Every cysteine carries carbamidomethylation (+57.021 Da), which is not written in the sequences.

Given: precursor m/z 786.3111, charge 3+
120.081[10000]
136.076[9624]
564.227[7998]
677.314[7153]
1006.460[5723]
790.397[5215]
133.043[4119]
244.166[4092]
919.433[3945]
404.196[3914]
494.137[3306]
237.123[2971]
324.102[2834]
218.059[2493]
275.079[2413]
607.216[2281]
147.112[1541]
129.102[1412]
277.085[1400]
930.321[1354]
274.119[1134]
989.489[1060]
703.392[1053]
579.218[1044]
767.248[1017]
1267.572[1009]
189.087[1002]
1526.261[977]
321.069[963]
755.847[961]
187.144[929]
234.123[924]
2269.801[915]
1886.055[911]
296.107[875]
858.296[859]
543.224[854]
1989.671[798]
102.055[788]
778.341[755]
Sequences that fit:
1. GCEM(ox)ICYCNFSELLCCPK	99%
Modified residues: oxidation on M4; Monoisotopic mass: 2355.9125 Da; Precursor error: -0.4 ppm; Backbone bonds with an ion: 14 of 17; Protein: Scrapie-responsive protein 1 (SCRG1, O75711); Location: 64-81; Species: Homo sapiens; Precursor neutral mass: 2355.911 Da
Peak assignments:
120.081[10000] <imm. F>
136.076[9624] <imm. Y>
564.227[7998] <y4>
677.314[7153] <y5>
1006.460[5723] <y8>
790.397[5215] <y6>
133.043[4119] <imm. C(cam)>
244.166[4092] <y2>
919.433[3945] <y7>
404.196[3914] <y3>
494.137[3306] <b4>
237.123[2971] <unassigned>
324.102[2834] <int CY>
218.059[2493] <b2>
275.079[2413] <int CN>
607.216[2281] <b5>
147.112[1541] <y1>
129.102[1412] <y1-H2O>
277.085[1400] <int EM(ox)>
930.321[1354] <b7>
274.119[1134] <int IC>
989.489[1060] <unassigned>
703.392[1053] <unassigned>
579.218[1044] <unassigned>
767.248[1017] <b6>
1267.572[1009] <y10>
189.087[1002] <unassigned>
1526.261[977] <unassigned>
321.069[963] <int CC>
755.847[961] <unassigned>
187.144[929] <unassigned>
234.123[924] <unassigned>
2269.801[915] <unassigned>
1886.055[911] <unassigned>
296.107[875] <int CY-CO>
858.296[859] <unassigned>
543.224[854] <b5-CH4SO>
1989.671[798] <unassigned>
102.055[788] <imm. E>
778.341[755] <unassigned>

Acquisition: The sample was sourced from Homo sapiens. Conditions of this sample: material: cerebrospinal fluid; method: label-free nanoLC-MS/MS, Q Exactive DDA Top12. For these spectra the fragmentation method was HCD.